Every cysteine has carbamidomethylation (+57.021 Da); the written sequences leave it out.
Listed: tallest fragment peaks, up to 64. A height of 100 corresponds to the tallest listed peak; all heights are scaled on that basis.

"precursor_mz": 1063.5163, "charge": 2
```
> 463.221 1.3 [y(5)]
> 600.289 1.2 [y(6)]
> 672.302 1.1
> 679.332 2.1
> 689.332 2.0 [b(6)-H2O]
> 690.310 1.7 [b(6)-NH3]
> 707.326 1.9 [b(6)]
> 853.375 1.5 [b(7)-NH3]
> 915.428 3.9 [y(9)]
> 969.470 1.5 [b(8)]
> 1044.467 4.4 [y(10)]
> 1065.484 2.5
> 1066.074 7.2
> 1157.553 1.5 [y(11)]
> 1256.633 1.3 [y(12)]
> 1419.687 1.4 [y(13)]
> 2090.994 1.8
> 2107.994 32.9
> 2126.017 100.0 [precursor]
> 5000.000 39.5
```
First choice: QQYSTVYVLESEVHSSGGR
Estimated probability: 0.90
Chemical formula: C91H140N26O33; Calculated monoisotopic mass: 2125.0076 Da; Mass error: +4.9 ppm; Bond coverage: 7 of 18; Neutral mass: 2125.018 Da; Order not shown by the fragments: Q1-V6, S11-V13, S15-R19

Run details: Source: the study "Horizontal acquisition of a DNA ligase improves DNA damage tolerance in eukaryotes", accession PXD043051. This one is from Adineta vaga. Sample details: material: whole animal soluble protein extract. Cleavage enzyme: trypsin. The spectra were recorded on timsTOF Pro.